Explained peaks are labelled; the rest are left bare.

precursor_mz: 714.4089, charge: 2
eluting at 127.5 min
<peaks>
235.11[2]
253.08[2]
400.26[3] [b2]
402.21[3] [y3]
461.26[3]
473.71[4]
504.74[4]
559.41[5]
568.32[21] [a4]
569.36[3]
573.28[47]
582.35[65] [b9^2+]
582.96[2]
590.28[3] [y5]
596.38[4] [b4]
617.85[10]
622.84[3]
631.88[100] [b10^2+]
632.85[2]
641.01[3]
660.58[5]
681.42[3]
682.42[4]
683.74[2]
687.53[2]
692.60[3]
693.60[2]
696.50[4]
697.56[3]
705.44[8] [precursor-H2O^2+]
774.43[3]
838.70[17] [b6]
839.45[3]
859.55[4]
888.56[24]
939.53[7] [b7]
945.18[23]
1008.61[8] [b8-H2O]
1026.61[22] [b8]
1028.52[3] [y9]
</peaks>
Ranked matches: {"(+229.16)-VAPVLETSHVF": "almost certain"}
Modified residues: a TMT 6/10/11-plex tag on the N-terminus
Formula: C64[13C]4H107N14[15N]O18
Calculated monoisotopic mass: 1426.8023 Da
Error: +0.7 ppm
Explained intensity: 60%
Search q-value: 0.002
From protein: Elongator complex protein 2 (ELP2, Q6IA86)
Position in protein: 2-12
Observed mass: 1426.803 Da
Cleavage: one end was not made by the enzyme
Order not shown by the fragments: V1-A2, P3-V4, L5-E6

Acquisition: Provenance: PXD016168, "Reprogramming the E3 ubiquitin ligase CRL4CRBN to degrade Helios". The sample comes from Homo sapiens. The sample: run type: fraction series; strain: Jurkat; material: cells; health: T-cell acute lymphoblastic leukemia cell line; time: 4 hours; tmt channels: vehicle (DMSO) x3, ALV1 1 µM, ALV2 1 µM; fraction: 3. The peptides result from digestion with trypsin. Tandem mass spectra were obtained on Orbitrap Fusion Lumos by means of CID fragmentation. Fragment masses are of low resolution, good to about 0.5 m/z.